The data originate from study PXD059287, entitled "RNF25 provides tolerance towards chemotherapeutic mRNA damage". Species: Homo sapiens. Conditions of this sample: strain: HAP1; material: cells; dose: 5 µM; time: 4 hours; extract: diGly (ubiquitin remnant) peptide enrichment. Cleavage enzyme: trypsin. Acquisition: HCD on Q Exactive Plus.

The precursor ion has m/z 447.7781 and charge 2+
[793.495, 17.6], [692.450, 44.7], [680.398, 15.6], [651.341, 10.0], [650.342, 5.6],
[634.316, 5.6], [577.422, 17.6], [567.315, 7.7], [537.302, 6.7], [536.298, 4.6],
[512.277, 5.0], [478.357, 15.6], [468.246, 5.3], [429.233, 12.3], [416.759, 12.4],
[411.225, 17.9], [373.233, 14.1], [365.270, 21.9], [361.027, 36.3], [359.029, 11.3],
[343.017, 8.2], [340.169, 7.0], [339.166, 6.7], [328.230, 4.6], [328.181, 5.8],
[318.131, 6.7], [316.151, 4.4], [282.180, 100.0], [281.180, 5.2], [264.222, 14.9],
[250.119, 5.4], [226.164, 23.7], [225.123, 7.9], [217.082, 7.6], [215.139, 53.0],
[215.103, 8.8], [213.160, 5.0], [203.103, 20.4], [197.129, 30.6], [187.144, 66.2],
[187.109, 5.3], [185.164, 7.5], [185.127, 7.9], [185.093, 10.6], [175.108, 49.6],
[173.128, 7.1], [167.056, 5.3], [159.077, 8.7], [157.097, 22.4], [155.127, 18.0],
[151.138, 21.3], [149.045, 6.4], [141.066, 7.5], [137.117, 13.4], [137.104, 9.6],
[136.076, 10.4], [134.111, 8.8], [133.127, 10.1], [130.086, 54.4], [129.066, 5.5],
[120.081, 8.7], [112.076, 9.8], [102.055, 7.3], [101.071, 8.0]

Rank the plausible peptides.
TTDVLTIK(+4.03) [99%]

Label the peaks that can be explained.
175.108 is a2, 692.450 is y6, 365.270 is y3, 151.138 is y1, 203.103 is b2, 577.422 is y5, 793.495 is y7, 478.357 is y4, 264.222 is y2, 429.233 is int TDVL, 185.093 is b2-H2O, 133.127 is y1-H2O, 134.111 is y1-NH3, 318.131 is b3, 512.277 is b5-H2O, 316.151 is int TDV

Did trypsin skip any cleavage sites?
Count: 0.